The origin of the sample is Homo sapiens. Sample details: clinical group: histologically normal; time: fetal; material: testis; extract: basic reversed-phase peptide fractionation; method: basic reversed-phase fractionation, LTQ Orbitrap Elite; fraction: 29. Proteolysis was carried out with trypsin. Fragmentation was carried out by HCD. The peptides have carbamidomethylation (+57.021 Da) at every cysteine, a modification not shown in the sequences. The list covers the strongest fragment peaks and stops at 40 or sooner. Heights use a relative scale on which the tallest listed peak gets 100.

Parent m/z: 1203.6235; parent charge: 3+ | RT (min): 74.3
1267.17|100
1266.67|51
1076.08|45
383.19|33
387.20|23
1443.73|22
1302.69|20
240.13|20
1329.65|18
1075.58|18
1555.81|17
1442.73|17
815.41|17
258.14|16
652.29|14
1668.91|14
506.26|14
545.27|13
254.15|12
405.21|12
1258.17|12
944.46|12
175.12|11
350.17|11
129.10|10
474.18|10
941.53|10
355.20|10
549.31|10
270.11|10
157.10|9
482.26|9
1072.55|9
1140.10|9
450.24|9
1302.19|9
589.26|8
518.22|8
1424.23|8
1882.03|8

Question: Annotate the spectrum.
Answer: 175.12 y(1) +R; 450.24 y(3) +FQ; 549.31 y(4) +V; 815.41 y(6) +HE; 944.46 y(7) +E; 1072.55 y(8) +K; 1329.65 y(10) +QE; 1442.73 y(11) +L; 1555.81 y(12) +L; 1668.91 y(13) +L; 1075.58 y(18) 2+; 1140.10 y(19) 2+ +E; 1266.67 y(22) 2+ +PGV; 1302.19 y(23) 2+ +A; 157.10 b(1) +[Carbamyl]-I; 258.14 b(2) +T; 405.21 b(3) +F; 506.26 b(4) +T; 1258.17 y(22)-NH3 2+; 240.13 b(2)-H2O; 387.20 b(3)-H2O; 545.27 b(5)-H2O; 129.10 a(1); 254.15 internal PGV; 270.11 internal PGD; 350.17 internal TFT; 383.19 internal PGVE; 482.26 internal PGDIV; 1076.08 y(18) 2+ isotope; 1267.17 y(22) 2+ isotope; 1302.69 y(23) 2+ isotope; 1443.73 y(11) isotope

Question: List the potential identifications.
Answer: [Carbamyl]-ITFTGEADQAPGVEPGDIVLLLQEKEHEVFQR [0.99]

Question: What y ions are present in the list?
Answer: y1, y3, y4, y6, y7, y8, y10, y11, y12, y13, y18, y19, y22 and y23.

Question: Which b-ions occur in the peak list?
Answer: b1, b2, b3 and b4.